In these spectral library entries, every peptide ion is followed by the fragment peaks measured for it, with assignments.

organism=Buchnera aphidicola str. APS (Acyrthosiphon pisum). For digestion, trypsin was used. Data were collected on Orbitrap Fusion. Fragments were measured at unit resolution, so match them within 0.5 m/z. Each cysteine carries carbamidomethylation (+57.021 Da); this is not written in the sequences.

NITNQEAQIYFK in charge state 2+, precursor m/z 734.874
(120.09 m/z, 40.5) "imm(F)"
(129.10 m/z, 44.8) "y(1)-H2O"
(130.12 m/z, 24.3)
(136.13 m/z, 23.4) "imm(Y)"
(147.07 m/z, 35.3) "y(1)"
(155.11 m/z, 15.8)
(159.11 m/z, 16.7)
(160.08 m/z, 14.5)
(169.12 m/z, 19.3)
(171.13 m/z, 15.6)
(175.17 m/z, 26.9)
(183.02 m/z, 22.9)
(185.07 m/z, 16.6)
(186.21 m/z, 15.8)
(187.15 m/z, 23.7)
(199.12 m/z, 18.2)
(200.14 m/z, 100.0) "a(2)"
(201.09 m/z, 19.9)
(205.01 m/z, 15.2)
(215.13 m/z, 31.8)
(227.20 m/z, 15.0)
(228.20 m/z, 19.4) "b(2)"
(233.18 m/z, 19.6)
(258.17 m/z, 15.4)
(263.11 m/z, 14.6)
(275.15 m/z, 29.2)
(277.14 m/z, 21.2)
(294.17 m/z, 23.8) "y(2)"
(328.17 m/z, 19.1)
(329.27 m/z, 26.7) "b(3)"
(341.19 m/z, 15.8)
(344.23 m/z, 27.6)
(388.18 m/z, 16.9)
(424.28 m/z, 16.0)
(439.08 m/z, 20.9)
(457.27 m/z, 29.3) "y(3)"
(461.86 m/z, 16.4)
(475.26 m/z, 25.6)
(487.80 m/z, 17.2)
(507.61 m/z, 15.3)
(511.57 m/z, 14.7)
(517.40 m/z, 23.0)
(524.68 m/z, 15.1)
(534.38 m/z, 17.4)
(561.66 m/z, 24.5)
(570.32 m/z, 27.2) "y(4)"
(601.44 m/z, 16.1)
(604.61 m/z, 24.6)
(631.37 m/z, 15.1)
(672.42 m/z, 19.4) "a(6)"
(682.09 m/z, 15.9)
(698.58 m/z, 17.5) "y(5)"
(701.70 m/z, 24.8)
(702.50 m/z, 18.0)
(703.42 m/z, 20.2)
(725.60 m/z, 19.4)
(728.50 m/z, 15.7)
(753.38 m/z, 14.8) "b(7)-H2O"
(767.40 m/z, 16.8)
(769.48 m/z, 27.3) "y(6)"
(898.58 m/z, 34.7) "y(7)"
(1080.76 m/z, 27.7)
(1140.62 m/z, 23.1) "y(9)"
(1241.67 m/z, 42.1) "y(10)"
Confidence in the match: secure, 99%

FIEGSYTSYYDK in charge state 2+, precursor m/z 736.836
(120.07 m/z, 100.0)
(129.12 m/z, 24.3) "y(1)-H2O"
(130.19 m/z, 12.2)
(136.07 m/z, 20.1) "imm(Y)"
(147.13 m/z, 14.4) "y(1)"
(157.07 m/z, 10.4)
(159.01 m/z, 13.1)
(175.09 m/z, 11.8)
(186.17 m/z, 8.6)
(200.19 m/z, 8.9)
(201.18 m/z, 8.3)
(215.10 m/z, 13.5)
(232.13 m/z, 9.7)
(233.17 m/z, 87.6) "a(2)"
(243.19 m/z, 8.5) "b(2)-H2O"
(249.09 m/z, 39.6)
(261.01 m/z, 19.8) "b(2)"
(262.17 m/z, 11.0)
(273.18 m/z, 14.0)
(274.11 m/z, 8.2)
(277.15 m/z, 28.1)
(289.26 m/z, 26.2)
(317.17 m/z, 8.9)
(341.91 m/z, 8.7)
(360.16 m/z, 8.3)
(386.35 m/z, 9.5)
(390.22 m/z, 31.9) "b(3)"
(391.31 m/z, 10.3) "b(3) iso1"
(425.17 m/z, 9.3) "y(3)"
(462.53 m/z, 8.2)
(503.25 m/z, 15.8)
(504.45 m/z, 9.8)
(553.24 m/z, 10.8)
(565.96 m/z, 9.1)
(586.33 m/z, 13.5)
(588.31 m/z, 13.4) "y(4)"
(598.62 m/z, 13.3)
(599.60 m/z, 8.0)
(640.41 m/z, 12.5)
(645.12 m/z, 8.9)
(650.36 m/z, 16.4)
(651.38 m/z, 8.1)
(675.38 m/z, 14.0) "y(5)"
(741.20 m/z, 8.7)
(746.40 m/z, 30.9)
(747.33 m/z, 13.3)
(768.97 m/z, 7.8)
(776.33 m/z, 15.4) "y(6)"
(810.44 m/z, 35.9)
(811.57 m/z, 14.5)
(826.09 m/z, 8.7)
(859.52 m/z, 16.2)
(923.43 m/z, 13.4)
(924.47 m/z, 8.3)
(1026.50 m/z, 10.8) "y(8)"
(1030.58 m/z, 24.7) "b(9)-H2O"
(1083.54 m/z, 23.2) "y(9)"
(1094.60 m/z, 10.7)
(1095.67 m/z, 8.9)
(1131.66 m/z, 20.1)
(1194.65 m/z, 10.1)
(1195.61 m/z, 18.1)
(1212.62 m/z, 38.8) "y(10)"
(1213.64 m/z, 14.0) "y(10) iso1"
Confidence in the match: secure, 99%